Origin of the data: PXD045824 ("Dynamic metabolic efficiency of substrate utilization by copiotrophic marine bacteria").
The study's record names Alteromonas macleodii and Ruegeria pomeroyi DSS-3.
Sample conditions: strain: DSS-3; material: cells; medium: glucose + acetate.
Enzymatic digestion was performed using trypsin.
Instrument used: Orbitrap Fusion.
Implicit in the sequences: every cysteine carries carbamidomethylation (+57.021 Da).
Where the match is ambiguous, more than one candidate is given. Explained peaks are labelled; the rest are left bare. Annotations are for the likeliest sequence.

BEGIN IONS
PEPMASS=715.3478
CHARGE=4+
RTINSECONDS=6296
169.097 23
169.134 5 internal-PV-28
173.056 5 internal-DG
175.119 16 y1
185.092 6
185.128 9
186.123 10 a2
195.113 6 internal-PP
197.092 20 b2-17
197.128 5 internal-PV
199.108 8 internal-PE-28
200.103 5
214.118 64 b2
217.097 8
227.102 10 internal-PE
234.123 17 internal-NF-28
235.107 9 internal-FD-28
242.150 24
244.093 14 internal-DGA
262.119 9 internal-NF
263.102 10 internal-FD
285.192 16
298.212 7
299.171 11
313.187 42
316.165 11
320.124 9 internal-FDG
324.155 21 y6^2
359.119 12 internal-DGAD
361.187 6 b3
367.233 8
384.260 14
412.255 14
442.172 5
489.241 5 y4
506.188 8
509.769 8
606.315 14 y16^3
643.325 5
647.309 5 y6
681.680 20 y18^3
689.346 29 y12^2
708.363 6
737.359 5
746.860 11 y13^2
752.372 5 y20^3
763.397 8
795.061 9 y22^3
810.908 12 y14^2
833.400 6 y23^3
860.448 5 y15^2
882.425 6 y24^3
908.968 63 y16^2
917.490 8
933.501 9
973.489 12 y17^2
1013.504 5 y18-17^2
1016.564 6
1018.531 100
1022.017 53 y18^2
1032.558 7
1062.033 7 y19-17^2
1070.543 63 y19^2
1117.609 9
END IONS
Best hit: VNFDGADPPEPVKDAFREVQSAGQER - firm
Monoisotopic mass: 2857.3631 Da
Precursor error: -0.4 ppm
Explained intensity: 60%
Bond coverage: 15 of 25
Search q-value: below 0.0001
Source protein: Protein HflK (SPO1329, Q5LTT3)
Taxon: Ruegeria pomeroyi
Stretches of unproven order: V1-N2, G5-A6, A15-Q20, S21-A22, G23-E25